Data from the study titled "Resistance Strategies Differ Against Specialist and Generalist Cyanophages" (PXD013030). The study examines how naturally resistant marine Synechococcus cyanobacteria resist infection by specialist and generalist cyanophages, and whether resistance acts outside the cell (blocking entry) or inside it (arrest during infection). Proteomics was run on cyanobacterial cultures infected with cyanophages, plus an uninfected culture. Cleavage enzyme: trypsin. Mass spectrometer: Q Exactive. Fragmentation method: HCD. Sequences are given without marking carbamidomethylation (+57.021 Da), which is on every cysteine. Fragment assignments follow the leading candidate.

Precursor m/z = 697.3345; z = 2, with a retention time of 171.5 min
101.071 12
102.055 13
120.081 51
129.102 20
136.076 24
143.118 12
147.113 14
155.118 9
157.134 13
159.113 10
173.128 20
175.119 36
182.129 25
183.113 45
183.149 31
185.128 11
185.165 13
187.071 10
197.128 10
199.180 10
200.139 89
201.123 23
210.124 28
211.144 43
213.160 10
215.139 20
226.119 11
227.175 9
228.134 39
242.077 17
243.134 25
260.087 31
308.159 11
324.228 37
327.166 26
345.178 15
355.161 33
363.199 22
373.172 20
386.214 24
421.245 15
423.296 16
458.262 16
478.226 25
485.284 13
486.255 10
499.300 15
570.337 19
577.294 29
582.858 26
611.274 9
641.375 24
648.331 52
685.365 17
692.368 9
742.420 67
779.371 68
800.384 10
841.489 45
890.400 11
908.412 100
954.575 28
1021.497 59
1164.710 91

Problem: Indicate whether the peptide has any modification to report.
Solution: None.

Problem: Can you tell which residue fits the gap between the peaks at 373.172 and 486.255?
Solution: Difference 113.083, in line with leucine or isoleucine (L/I) (residue mass 113.084).

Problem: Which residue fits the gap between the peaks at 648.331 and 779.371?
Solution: The two peaks differ by 131.040; this matches methionine (M), residue mass 131.040.

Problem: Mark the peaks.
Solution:
175.12 → y1 +R
363.20 → y3 +TS
478.23 → y4 +D
577.29 → y5 +V
648.33 → y6 +A
779.37 → y7 +M
908.41 → y8 +E
1021.50 → y9 +L
260.09 → b3 +GDS
373.17 → b4 +L
486.26 → b5 +L
890.40 → y8-H2O
242.08 → b3-H2O
355.16 → b4-H2O
345.18 → a4
458.26 → a5
102.06 → immonium E

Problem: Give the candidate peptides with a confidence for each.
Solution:
  GDSLLEMAVDTSR 99%
Probable co-eluting peptide: QVPLLVTAALPNR, charge 2, m/z 696.42; its peaks: b2 228.13, y3 386.21, y4 499.30, y5 570.34, y6 641.38, y7 742.42, y8 841.49, y9 954.58, y11 1164.71